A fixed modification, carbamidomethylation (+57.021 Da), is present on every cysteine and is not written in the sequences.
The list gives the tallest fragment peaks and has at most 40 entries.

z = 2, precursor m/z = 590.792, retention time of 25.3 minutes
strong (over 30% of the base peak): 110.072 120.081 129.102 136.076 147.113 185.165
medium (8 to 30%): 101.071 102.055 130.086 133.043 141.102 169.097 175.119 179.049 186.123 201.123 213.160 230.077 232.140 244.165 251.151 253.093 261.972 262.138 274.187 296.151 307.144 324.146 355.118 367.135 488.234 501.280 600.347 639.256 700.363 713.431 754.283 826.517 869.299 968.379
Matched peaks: 147.113 [y1 +K] | 262.138 [y2 +D] | 488.234 [y4 +PE] | 324.146 [b2 +HW] | 129.102 [y1-H2O] | 130.086 [y1-NH3] | 296.151 [a2] | 101.071 [imm(Q)] | 102.055 [imm(E)] | 110.072 [imm(H)]
Best match: HWQLQPEDK - high
Modified residues: none
Chemical formula: C53H77N15O16
Calculated monoisotopic mass: 1179.5673 Da
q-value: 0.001
Neutral mass: 1179.569 Da
Stretches of unproven order: H1-W2, Q3-Q5, P6-E7

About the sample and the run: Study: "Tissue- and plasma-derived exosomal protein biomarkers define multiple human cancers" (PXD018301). Species in the dataset: Homo sapiens and Mus musculus. Sample conditions: strain: 4T1 (breast cancer cell line); material: exosomes from cell culture supernatant; extract: sequential ultracentrifugation, tryptic digest. Protein cleavage by trypsin. Acquired with HCD fragmentation.